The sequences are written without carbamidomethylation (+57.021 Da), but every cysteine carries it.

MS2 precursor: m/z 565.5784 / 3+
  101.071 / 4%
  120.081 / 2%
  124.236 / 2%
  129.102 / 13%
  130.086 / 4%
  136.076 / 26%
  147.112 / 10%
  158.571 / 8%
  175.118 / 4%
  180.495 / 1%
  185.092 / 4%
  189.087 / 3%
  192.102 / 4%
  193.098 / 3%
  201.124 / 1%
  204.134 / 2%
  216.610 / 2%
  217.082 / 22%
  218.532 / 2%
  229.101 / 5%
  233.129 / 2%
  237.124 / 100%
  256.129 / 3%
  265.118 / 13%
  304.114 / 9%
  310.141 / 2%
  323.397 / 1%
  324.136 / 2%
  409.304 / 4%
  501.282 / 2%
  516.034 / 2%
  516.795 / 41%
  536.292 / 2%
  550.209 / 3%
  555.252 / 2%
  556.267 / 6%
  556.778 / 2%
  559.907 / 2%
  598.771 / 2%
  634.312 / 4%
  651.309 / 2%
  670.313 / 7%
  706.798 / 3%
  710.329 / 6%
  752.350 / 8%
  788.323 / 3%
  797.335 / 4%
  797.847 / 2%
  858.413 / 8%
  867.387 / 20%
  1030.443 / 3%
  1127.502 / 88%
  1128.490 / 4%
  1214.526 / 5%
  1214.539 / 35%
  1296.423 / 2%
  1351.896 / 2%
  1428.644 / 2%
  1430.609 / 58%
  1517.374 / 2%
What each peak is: 147.112 = y1, 536.292 = y4, 651.309 = y5, 752.350 = y6, 867.387 = y7, 1030.443 = y8, 1127.502 = y9, 1214.539 = y10, 1430.609 = y12, 797.335 = y13^2, 265.118 = b2, 129.102 = y1-18, 130.086 = y1-17, 555.252 = y9-18^2, 598.771 = y10-18^2, 706.798 = y12-18^2, 788.323 = y13-18^2, 550.209 = b5-18, 237.124 = a2, 559.907 = prec-17^3, 185.092 = internal SP, 189.087 = internal SE-28, 217.082 = internal SE, 304.114 = internal SES, 136.076 = Imm-Y
Best hit: TYSESPYDTDCTKK 99%
Formula: C71H107N17O29S; Monoisotopic mass: 1693.7141 Da; Error: -0.4 ppm; Cleavages seen: 10 of 13; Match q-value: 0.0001; Species: Homo sapiens; Order not fixed by the main ion series: S3-E4, C11-K13

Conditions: This sample is of Homo sapiens origin. The peptides result from digestion with trypsin. Measured on Q Exactive Plus. Note that fragments of known charge are reported as if singly charged.